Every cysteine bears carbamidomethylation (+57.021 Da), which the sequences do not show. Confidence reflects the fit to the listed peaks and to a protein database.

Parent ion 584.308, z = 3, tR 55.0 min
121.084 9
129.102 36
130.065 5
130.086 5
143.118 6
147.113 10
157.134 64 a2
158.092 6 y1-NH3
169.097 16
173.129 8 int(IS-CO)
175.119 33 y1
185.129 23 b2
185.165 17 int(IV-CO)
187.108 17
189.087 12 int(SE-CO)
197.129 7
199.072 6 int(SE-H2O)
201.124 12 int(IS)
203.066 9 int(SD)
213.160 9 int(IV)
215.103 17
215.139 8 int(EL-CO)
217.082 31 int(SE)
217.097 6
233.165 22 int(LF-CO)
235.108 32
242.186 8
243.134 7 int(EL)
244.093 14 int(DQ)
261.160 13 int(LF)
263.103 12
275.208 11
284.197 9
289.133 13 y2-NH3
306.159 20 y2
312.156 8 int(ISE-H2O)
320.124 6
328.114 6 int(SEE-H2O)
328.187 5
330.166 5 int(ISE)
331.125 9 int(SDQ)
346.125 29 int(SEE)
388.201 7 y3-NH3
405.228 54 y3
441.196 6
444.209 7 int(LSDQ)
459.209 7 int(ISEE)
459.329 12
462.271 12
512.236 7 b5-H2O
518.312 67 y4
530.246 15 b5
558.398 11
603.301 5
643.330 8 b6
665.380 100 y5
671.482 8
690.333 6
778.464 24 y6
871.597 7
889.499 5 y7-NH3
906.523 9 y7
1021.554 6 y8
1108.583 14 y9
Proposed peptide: AISEELSDQLFIVMR
Chance of being right: 0.99
Chemical formula: C77H127N19O25S
Matched intensity: 72%
Bond coverage: 11 of 14
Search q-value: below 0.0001
Protein match: Phospho-2-dehydro-3-deoxyheptonate aldolase (aroF, B6EGC3)
Residues: 79-93
Observed mass: 1749.902 Da
Residues whose order the peaks leave open: A1-I2, S3-E5
Further peaks fit a co-eluting peptide: VDFDGAQLKENLESLLVALKK [z=4] - 147.11 -> y1 | 215.10 -> b2 | 275.21 -> y2 | 459.33 -> y4 | 558.40 -> y5 | 671.48 -> y6 | 871.60 -> y8

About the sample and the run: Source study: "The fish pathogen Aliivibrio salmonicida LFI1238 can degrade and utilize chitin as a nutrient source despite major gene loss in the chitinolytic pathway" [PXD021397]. Sample species: Aliivibrio salmonicida LFI1238. Sample details: strain: LFI1238; medium: minimal medium with 1% beta-chitin as sole carbon source; time: mid-exponential phase. The proteins had been digested by trypsin. For these measurements the instrument was Q Exactive and fragmentation was done by HCD.